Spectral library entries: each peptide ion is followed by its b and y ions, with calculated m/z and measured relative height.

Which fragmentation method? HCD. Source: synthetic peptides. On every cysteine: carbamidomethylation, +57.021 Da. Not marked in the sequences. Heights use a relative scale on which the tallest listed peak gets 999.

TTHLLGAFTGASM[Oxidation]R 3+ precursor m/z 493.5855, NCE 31
175.119, 10 "y1"
203.103, 20 "b2"
205.097, 20 "y3(2+)"
240.615, 20 "y4(2+)"
269.126, 20 "y5(2+)"
319.650, 150 "y6(2+)"
322.154, 90 "y2"
340.162, 180 "b3"
347.698, 50 "b7(2+)"
409.186, 320 "y3"
421.232, 10 "b8(2+)"
453.246, 130 "b4"
471.756, 50 "b9(2+)"
480.223, 280 "y4"
537.245, 999 "y5"
566.330, 100 "b5"
623.351, 140 "b6"
638.293, 440 "y6"
694.388, 639 "b7"
785.361, 20 "y7"
841.457, 220 "b8"

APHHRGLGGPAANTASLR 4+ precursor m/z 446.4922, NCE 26
169.097, 50 "b2"
175.119, 130 "y1"
274.164, 30 "y5(2+)"
288.203, 120 "y2"
300.162, 10 "b5(2+)"
306.156, 30 "b3"
351.190, 10 "b11(3+)"
374.869, 10 "b12(3+)"
375.235, 809 "y3"
385.214, 60 "b7(2+)"
442.236, 999 "b9(2+)"
446.272, 809 "y4"
446.566, 100 "b14(3+)"
490.762, 100 "b10(2+)"
526.281, 979 "b11(2+)"
547.320, 260 "y5"
561.799, 649 "b12(2+)"
571.308, 30 "y17(3+)"
599.316, 30 "b5"
618.821, 440 "b13(2+)"
661.363, 110 "y6"
669.345, 50 "b14(2+)"
769.422, 10 "b7"
883.465, 40 "b9"

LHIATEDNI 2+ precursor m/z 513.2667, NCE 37
132.102, 180 "y1"
246.145, 30 "y2"
251.150, 999 "b2"
364.234, 609 "b3"
435.271, 160 "b4"
536.319, 70 "b5"
665.362, 40 "b6"
780.389, 120 "b7"
894.432, 30 "b8"

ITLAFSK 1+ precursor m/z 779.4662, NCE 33
147.113, 161 "y1"
215.139, 448 "b2"
234.145, 643 "y2"
328.223, 310 "b3"
381.213, 999 "y3"
399.260, 609 "b4"
452.250, 689 "y4"
546.329, 115 "b5"
565.334, 413 "y5"
633.361, 34 "b6"
666.382, 287 "y6"

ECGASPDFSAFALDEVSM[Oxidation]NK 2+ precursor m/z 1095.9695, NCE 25
261.156, 74 "y2"
290.081, 123 "b2"
347.102, 99 "b3"
408.191, 49 "y3"
418.139, 148 "b4"
495.223, 432 "y4"
505.171, 333 "b5"
594.292, 123 "y5"
717.251, 37 "b7"
723.334, 173 "y6"
838.361, 308 "y7"
843.888, 493 "y15(2+)"
864.319, 148 "b8"
887.404, 345 "y16(2+)"
951.445, 481 "y8"
1022.482, 407 "y9"
1169.551, 407 "y10"
1240.588, 321 "y11"
1327.620, 382 "y12"
1353.578, 86 "b13"
1468.605, 37 "b14"
1474.688, 185 "y13"
1589.715, 74 "y14"
1686.768, 999 "y15"
1696.716, 25 "b16"
1773.800, 234 "y16"

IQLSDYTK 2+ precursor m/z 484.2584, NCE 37
147.113, 420 "y1"
242.150, 699 "b2"
248.160, 999 "y2"
307.145, 20 "y5(2+)"
355.234, 20 "b3"
411.224, 759 "y3"
526.251, 300 "y4"
613.283, 739 "y5"
726.367, 719 "y6"
854.425, 120 "y7"

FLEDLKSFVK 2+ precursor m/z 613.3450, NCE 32
147.113, 320 "y1"
246.181, 70 "y2"
261.160, 350 "b2"
361.234, 40 "y6(2+)"
390.202, 50 "b3"
393.250, 40 "y3"
418.747, 30 "y7(2+)"
480.282, 270 "y4"
483.269, 150 "y8(2+)"
505.229, 110 "b4"
539.811, 310 "y9(2+)"
608.377, 180 "y5"
618.313, 50 "b5"
721.461, 230 "y6"
833.440, 60 "b7"
836.488, 430 "y7"
965.530, 999 "y8"
980.509, 50 "b8"
1078.614, 130 "y9"

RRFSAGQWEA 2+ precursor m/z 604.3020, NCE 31
219.098, 40 "y2"
313.210, 40 "b2"
338.188, 40 "b6(2+)"
402.217, 230 "b7(2+)"
405.177, 90 "y3"
495.257, 240 "b8(2+)"
559.778, 999 "b9(2+)"
618.347, 20 "b5"
675.369, 60 "b6"
803.427, 130 "b7"
989.506, 30 "b8"
1051.496, 40 "y9"

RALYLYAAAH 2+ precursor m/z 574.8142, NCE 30
156.077, 999 "y1"
227.114, 290 "y2"
298.151, 90 "y3"
369.188, 60 "y4"
390.724, 30 "b6(2+)"
426.242, 90 "b7(2+)"
461.761, 20 "b8(2+)"
504.293, 20 "b4"
532.251, 20 "y5"
617.377, 80 "b5"
780.440, 90 "b6"
851.477, 120 "b7"
922.515, 210 "b8"
993.552, 500 "b9"

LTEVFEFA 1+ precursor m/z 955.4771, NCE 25
215.139, 160 "b2"
237.123, 470 "y2"
344.182, 669 "b3"
366.166, 90 "y3"
443.250, 709 "b4"
513.234, 360 "y4"
590.318, 549 "b5"
719.361, 999 "b6"
741.345, 80 "y6"
866.429, 470 "b7"